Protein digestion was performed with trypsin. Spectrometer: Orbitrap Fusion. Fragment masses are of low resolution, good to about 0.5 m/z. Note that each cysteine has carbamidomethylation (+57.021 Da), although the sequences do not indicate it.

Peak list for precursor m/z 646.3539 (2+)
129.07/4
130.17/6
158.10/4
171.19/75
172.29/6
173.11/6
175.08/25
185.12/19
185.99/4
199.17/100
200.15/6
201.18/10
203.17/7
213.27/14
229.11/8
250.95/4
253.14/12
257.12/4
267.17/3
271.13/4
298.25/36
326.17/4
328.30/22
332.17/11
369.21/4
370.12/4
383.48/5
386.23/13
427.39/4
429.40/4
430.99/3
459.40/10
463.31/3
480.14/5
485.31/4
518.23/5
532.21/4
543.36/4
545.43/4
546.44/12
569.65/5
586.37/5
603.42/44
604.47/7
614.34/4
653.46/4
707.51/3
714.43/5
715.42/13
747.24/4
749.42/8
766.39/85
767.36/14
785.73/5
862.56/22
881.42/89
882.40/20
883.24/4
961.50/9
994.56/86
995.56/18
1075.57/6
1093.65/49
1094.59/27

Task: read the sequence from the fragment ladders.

The precursor sits at m/z 646.3539 with charge 2+, so the neutral mass is 1290.693 Da.

y series, read from the C-terminus, beginning at water plus a proton (19.018):
y1 175.08: +156.06 = R
y ion 459.40: +284.32 = a mass that would fit F + H, or H + M(+15.99), or K/Q + R
y ion 546.44: +87.04 = S
y ion 603.42: +56.98 = G
y ion 766.39: +162.97 = Y
y ion 881.42: +115.03 = D
y ion 994.56: +113.14 = L/I
y ion 1093.65: +99.09 = V
Gap from the last y ion to MH+: 198.05 = a mass that would fit P + T, or V + V

b series, N-terminal residue first, counted from a proton (1.007):
b2 199.17: +198.16 = a mass that would fit P + T, or V + V
b3 298.25: +99.08 = V

The steps fix <gap 198.16>VLDYGS<gap 284.32>R, where a mass stands for residues that they leave open. Read L as L or I.

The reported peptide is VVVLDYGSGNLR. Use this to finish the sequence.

198.16 = VV (calculated 198.137)
284.32 = GNL (calculated 284.148)
Calculated mass 1290.693 Da; observed 1290.693 Da.

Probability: 99%
Fragment annotation: 199.17 (b2) | 881.42 (y8) | 994.56 (y9) | 766.39 (y7) | 171.19 (a2) | 1093.65 (y10) | 603.42 (y6) | 298.25 (b3) | 1094.59 (y10 iso1) | 175.08 (y1) | 882.40 (y8 iso1) | 995.56 (y9 iso1) | 767.36 (y7 iso1) | 546.44 (y5) | 459.40 (y4) | 749.42 (y7-NH3) | 604.47 (y6 iso1) | 1075.57 (y10-H2O) | 586.37 (y6-NH3) | 271.13 (y2-NH3) | 158.10 (y1-NH3)